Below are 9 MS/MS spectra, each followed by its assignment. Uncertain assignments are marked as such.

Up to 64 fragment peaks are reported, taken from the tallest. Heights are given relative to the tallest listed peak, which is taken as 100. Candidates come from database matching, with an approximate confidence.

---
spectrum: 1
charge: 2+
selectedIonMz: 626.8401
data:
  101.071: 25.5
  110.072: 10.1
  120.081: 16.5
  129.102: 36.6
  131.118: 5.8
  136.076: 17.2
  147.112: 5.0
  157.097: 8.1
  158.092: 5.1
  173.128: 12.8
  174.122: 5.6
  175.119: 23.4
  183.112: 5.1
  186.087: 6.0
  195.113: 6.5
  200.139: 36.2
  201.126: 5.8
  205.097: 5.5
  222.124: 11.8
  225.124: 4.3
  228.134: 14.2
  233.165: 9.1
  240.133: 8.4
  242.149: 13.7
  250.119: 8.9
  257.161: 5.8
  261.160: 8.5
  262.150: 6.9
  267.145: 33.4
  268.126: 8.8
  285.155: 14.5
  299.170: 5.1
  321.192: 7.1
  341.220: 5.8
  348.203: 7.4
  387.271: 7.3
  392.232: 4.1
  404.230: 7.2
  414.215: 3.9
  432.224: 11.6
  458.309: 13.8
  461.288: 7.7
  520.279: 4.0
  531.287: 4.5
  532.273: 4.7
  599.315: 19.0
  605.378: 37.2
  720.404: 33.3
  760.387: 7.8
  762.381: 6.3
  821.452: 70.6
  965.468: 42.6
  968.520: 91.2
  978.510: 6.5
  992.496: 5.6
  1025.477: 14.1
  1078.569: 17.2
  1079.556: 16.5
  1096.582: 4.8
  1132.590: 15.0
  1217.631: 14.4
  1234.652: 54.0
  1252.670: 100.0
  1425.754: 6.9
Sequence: (fo)-KQFTDFALVR
Estimated confidence: 85%
Other contenders: K(fo)QFTDFALVR (confidence 5%)
Modifications: formylation on the N-terminus; Calculated monoisotopic mass: 1251.6612 Da; Intensity explained: 55%
Matched peaks for the leading candidate: y1 (175.119); y3 (387.271); y4 (458.309); y5 (605.378); y6 (720.404); y7 (821.452); y8 (968.520); y9 (1096.582); b1 (157.097); b2 (285.155); b3 (432.224); y1-NH3 (158.092); y9-NH3 (1079.556); b2-H2O (267.145); b2-NH3 (268.126); b3-H2O (414.215); a1 (129.102); a2 (257.161); a3 (404.230); precursor (1252.670); imm(Q) (101.071); imm(F) (120.081)

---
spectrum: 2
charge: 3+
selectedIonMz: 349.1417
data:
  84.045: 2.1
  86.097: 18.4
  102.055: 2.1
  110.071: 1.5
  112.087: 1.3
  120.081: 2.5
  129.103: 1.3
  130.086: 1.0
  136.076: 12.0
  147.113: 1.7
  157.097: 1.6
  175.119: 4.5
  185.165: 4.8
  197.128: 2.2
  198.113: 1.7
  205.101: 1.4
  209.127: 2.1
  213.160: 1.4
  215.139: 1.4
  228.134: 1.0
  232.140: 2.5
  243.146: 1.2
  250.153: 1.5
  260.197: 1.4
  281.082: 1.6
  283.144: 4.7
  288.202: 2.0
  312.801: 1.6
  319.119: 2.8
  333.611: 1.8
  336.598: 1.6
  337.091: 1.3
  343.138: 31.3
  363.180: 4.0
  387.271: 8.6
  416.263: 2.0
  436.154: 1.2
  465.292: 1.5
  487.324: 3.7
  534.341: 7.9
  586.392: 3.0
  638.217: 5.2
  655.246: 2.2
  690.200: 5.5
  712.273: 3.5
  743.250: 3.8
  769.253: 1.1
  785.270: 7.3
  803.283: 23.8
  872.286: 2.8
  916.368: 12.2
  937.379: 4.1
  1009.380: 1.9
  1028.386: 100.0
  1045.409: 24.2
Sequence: ELLEC(cam)MGR with a calcium ion in place of two protons (+37.947 Da) (unlocalised)
Estimated confidence: 90%
Matched peaks: y1 (175.119); y2 (232.140); y3 (363.180); y5 (690.200); y6 (803.283); y7 (916.368); y5-H2O++ (336.598); y5-NH3++ (337.091); y6-H2O (785.270); a1 (102.055); a2 (215.139); precursor-H2O+++ (343.138); precursor (1045.409); imm(E-H2O) (84.045); imm(L/I) (86.097); imm(R-NH3) (112.087)

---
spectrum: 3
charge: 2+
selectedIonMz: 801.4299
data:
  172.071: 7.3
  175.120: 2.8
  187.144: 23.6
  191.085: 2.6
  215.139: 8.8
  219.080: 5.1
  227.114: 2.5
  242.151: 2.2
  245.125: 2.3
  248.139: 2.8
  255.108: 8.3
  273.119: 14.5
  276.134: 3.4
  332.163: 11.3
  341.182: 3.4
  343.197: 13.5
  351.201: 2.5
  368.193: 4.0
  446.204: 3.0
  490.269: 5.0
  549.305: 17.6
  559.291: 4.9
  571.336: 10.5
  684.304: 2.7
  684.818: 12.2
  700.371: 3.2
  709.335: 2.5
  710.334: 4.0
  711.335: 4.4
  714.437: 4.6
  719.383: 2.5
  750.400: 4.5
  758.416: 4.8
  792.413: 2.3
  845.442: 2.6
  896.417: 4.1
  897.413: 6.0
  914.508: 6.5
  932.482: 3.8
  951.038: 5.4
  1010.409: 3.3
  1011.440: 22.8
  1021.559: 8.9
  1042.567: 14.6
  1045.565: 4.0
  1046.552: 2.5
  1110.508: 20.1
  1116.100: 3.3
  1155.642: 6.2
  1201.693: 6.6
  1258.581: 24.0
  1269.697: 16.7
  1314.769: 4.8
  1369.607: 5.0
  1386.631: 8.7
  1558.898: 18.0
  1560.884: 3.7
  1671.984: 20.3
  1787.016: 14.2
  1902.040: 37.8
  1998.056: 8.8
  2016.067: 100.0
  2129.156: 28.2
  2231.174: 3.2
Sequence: M(ox)AINLQITEPWLR selected as M+1
Estimated confidence: 90%
Modifications: oxidation on M1; Calculated monoisotopic mass: 1599.8443 Da; Intensity explained: 14%
Matched peaks: y1 (175.120); y4 (571.336); y5 (700.371); y7 (914.508); y8 (1042.567); y9 (1155.642); y10 (1269.697); b2 (219.080); b3 (332.163); b4 (446.204); b5 (559.291); a2 (191.085); precursor-NH3++ (792.413)

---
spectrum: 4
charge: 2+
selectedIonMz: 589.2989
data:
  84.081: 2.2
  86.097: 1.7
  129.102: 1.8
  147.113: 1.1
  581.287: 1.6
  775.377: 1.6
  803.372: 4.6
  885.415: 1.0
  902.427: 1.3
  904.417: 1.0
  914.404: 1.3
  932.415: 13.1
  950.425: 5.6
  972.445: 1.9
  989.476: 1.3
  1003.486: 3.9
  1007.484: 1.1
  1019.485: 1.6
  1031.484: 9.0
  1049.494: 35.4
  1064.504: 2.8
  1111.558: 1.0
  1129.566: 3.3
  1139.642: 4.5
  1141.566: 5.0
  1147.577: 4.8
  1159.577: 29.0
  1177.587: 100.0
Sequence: IGSSVIAHEVK with a calcium ion in place of two protons (+37.947 Da) (unlocalised)
Estimated confidence: 40%
Other contenders: other (confidence 60%)
Matched peaks: y1 (147.113); y9 (1007.484); y10 (1064.504); b9 (932.415); b10 (1031.484); y1-H2O (129.102); y9-H2O (989.476); b9-H2O (914.404); a9 (904.417); a10 (1003.486); precursor (1177.587); imm(K-NH3) (84.081); imm(L/I) (86.097)

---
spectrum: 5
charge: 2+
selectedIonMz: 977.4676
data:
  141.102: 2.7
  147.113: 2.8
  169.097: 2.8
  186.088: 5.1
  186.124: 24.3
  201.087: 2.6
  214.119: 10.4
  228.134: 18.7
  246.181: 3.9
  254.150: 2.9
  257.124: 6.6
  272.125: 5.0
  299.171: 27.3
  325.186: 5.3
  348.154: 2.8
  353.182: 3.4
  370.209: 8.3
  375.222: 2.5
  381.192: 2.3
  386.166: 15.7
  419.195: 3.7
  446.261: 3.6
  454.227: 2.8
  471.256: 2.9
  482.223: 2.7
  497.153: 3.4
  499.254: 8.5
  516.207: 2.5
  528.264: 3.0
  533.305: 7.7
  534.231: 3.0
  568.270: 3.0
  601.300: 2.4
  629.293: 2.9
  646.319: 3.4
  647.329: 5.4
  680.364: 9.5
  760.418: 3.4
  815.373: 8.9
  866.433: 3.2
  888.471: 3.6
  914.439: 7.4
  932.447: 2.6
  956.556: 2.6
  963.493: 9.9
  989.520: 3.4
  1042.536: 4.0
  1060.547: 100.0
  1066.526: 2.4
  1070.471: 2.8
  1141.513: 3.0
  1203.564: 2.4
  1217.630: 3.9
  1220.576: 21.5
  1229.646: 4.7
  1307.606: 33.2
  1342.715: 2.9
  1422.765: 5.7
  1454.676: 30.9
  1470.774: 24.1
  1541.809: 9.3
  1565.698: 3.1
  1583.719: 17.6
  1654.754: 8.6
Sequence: INAAEFSC(cam)PPWFSAEVK selected as M+1
Estimated confidence: 99%
Modifications: carbamidomethylation on C8; Calculated monoisotopic mass: 1951.9138 Da; Intensity explained: 69%
Matched peaks: y1 (147.113); y2 (246.181); y3 (375.222); y4 (446.261); y6 (680.364); y7 (866.433); y8 (963.493); y9 (1060.547); y10 (1220.576); y11 (1307.606); y12 (1454.676); y13 (1583.719); y14 (1654.754); b2 (228.134); b3 (299.171); b4 (370.209); b5 (499.254); b6 (646.319); y9-H2O (1042.536); y13-H2O (1565.698); b4-NH3 (353.182); b5-NH3 (482.223); b6-NH3 (629.293); a5 (471.256); int NA (186.088); int AE (201.087); int NAA (257.124); int AAE (272.125); int AEF (348.154); int PPW (381.192); int NAAE (386.166); int AAEF (419.195); int PPWF (528.264)

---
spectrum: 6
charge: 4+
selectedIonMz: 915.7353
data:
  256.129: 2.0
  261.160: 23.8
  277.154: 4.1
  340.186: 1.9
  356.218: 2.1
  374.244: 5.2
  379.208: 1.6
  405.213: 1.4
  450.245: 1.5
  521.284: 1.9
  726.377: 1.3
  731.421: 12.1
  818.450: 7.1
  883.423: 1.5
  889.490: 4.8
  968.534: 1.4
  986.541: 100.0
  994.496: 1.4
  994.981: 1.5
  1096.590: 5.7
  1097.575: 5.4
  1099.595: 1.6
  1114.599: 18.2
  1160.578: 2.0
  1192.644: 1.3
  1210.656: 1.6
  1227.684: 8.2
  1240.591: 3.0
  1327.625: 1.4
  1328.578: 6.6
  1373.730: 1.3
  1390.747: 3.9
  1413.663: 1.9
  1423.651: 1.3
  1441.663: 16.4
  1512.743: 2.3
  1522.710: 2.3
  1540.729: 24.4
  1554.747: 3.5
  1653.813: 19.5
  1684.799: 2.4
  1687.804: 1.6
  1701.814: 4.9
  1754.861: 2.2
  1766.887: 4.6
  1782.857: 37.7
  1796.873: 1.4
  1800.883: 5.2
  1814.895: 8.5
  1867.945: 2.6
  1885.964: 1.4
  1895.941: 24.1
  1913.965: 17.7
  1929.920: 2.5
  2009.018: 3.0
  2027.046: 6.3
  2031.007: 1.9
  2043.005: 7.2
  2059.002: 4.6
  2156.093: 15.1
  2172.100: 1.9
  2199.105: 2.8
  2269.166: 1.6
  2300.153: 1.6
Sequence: FLIPLETERPM(ox)ENDLVLELYLQPASPLAAGFR selected as M+1
Estimated confidence: 98%
Modifications: oxidation on M11; Calculated monoisotopic mass: 3657.9117 Da; Intensity explained: 64%
Matched peaks: y3 (379.208); y4 (450.245); y5 (521.284); y7 (731.421); y8 (818.450); y9 (889.490); y10 (986.541); y11 (1114.599); y12 (1227.684); y13 (1390.747); b2 (261.160); b3 (374.244); b14 (1701.814); b15 (1814.895); b16 (1913.965); b17 (2027.046); b18 (2156.093); b19 (2269.166); y10-H2O (968.534); y11-H2O (1096.590); y11-NH3 (1097.575); y12-NH3 (1210.656); y13-NH3 (1373.730); b14-NH3 (1684.799); b15-H2O (1796.873); b16-H2O (1895.941); a16 (1885.964); int PAS (256.129); int LY (277.154); int PLE (340.186); int LEL (356.218); int YLQ (405.213); int PLETER (726.377)

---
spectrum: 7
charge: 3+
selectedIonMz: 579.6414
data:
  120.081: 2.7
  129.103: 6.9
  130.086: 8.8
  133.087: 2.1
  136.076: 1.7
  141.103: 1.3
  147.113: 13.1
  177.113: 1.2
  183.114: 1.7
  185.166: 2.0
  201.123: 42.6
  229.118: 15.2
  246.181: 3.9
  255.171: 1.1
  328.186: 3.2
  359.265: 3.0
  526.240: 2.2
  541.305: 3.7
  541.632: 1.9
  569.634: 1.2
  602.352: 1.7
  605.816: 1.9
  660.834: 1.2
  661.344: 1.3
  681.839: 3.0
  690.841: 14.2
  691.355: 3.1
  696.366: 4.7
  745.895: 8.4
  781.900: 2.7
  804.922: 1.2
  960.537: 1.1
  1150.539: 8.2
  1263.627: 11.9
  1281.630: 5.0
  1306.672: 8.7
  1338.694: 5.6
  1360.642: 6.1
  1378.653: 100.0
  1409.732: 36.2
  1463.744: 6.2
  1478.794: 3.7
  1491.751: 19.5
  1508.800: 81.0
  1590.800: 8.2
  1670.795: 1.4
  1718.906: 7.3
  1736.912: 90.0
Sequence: no confident match

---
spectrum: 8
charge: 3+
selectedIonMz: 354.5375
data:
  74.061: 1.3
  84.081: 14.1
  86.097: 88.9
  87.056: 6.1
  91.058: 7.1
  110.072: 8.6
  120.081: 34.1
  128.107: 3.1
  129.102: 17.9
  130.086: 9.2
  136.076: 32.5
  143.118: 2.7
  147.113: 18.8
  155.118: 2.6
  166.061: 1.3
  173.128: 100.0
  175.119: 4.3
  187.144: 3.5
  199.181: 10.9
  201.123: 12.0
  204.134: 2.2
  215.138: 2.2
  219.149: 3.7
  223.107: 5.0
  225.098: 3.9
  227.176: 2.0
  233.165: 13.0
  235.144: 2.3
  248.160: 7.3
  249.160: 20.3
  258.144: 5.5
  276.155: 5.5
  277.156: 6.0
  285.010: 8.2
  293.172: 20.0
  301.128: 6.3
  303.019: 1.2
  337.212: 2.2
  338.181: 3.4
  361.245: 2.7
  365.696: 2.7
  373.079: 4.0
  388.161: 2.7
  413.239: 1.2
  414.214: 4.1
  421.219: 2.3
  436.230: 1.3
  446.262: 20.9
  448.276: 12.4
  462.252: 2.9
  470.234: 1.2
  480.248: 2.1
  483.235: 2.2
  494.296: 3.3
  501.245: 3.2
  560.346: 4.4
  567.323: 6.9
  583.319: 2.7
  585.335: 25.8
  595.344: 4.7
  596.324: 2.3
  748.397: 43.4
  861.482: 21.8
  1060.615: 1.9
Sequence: SLIYHSITK
Estimated confidence: 99%
Modifications: none; Calculated monoisotopic mass: 1060.5917 Da; Intensity explained: 76%
Matched peaks: y1 (147.113); y1++ (74.061); y2 (248.160); y3 (361.245); y4 (448.276); y5 (585.335); y5++ (293.172); y6 (748.397); y7 (861.482); b2 (201.123); y1-H2O (129.102); y1-NH3 (130.086); y5-H2O (567.323); y6-H2O++ (365.696); b5-H2O (596.324); a2 (173.128); int IT-CO (187.144); int LI-CO (199.181); int IT (215.138); int HS (225.098); int LI (227.176); int IY-CO (249.160); int IY (277.156); int YH (301.128); int HSI (338.181); int YHS (388.161); int IYH (414.214); int IYHS (501.245); imm(K-NH3) (84.081); imm(L/I) (86.097); imm(H) (110.072); imm(Y) (136.076)

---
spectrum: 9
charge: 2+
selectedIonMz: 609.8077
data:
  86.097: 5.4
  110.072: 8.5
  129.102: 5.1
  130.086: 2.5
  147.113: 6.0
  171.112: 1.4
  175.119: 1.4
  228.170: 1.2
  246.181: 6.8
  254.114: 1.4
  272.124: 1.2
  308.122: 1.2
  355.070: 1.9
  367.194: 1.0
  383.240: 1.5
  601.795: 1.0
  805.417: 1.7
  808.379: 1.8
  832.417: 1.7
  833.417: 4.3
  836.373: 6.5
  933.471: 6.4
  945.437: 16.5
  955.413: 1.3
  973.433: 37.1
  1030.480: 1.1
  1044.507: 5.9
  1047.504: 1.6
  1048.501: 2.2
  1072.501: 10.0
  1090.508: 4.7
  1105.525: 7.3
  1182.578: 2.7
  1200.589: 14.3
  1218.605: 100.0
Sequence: LGDGAAESLHVK with a sodium ion in place of a proton (+21.982 Da) (unlocalised)
Estimated confidence: 90%
Matched peaks: y1 (147.113); y2 (246.181); y3 (383.240); y7 (805.417); y9 (933.471); y10 (1048.501); y11 (1105.525); b2 (171.112); b9 (836.373); b10 (973.433); b11 (1072.501); y1-H2O (129.102); y1-NH3 (130.086); y2-H2O (228.170); b10-H2O (955.413); a9 (808.379); a10 (945.437); a11 (1044.507); precursor (1218.605); imm(L/I) (86.097); imm(H) (110.072)

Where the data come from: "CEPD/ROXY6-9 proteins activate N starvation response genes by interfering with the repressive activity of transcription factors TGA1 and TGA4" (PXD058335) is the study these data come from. Taxonomy: Arabidopsis thaliana. The proteins were cleaved with trypsin. The mass spectrometer was Q Exactive HF. Fragments with a clear isotope pattern were recalculated as singly charged ions.